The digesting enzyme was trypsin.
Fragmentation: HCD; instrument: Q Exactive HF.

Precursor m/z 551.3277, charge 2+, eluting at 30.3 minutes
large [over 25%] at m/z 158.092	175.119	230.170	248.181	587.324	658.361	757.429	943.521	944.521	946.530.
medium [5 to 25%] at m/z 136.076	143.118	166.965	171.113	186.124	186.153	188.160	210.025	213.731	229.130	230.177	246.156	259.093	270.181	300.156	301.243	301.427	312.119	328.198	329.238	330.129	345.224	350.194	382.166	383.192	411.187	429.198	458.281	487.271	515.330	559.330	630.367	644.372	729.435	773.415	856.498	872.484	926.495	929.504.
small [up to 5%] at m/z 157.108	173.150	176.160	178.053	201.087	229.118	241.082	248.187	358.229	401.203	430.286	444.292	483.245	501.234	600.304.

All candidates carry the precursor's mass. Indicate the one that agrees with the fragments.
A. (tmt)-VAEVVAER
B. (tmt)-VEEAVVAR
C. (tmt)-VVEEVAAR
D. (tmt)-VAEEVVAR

Choice B, (tmt)-VEEAVVAR.

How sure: 99%
Marked peaks: AV-CO internal at 143.118 | y1-H2O at 157.108 | y1-NH3 at 158.092 | AV internal at 171.113 | y1 at 175.119 | EA internal at 201.087 | y2-NH3 at 229.130 | cleaved tag at 230.170 | EE-H2O internal at 241.082 | y2 at 246.156 | EE internal at 259.093 | AVV internal at 270.181 | EAV internal at 300.156 | a1 at 301.243 | EEA-H2O internal at 312.119 | y3-NH3 at 328.198 | b1 at 329.238 | EEA internal at 330.129 | y3 at 345.224 | EEAV internal at 429.198 | a2 at 430.286 | y4 at 444.292 | b2 at 458.281 | y5 at 515.330 | a3 at 559.330 | b3 at 587.324 | a4 at 630.367 | y6 at 644.372 | b4 at 658.361 | a5 at 729.435 | b5 at 757.429 | y7 at 773.415 | b6 at 856.498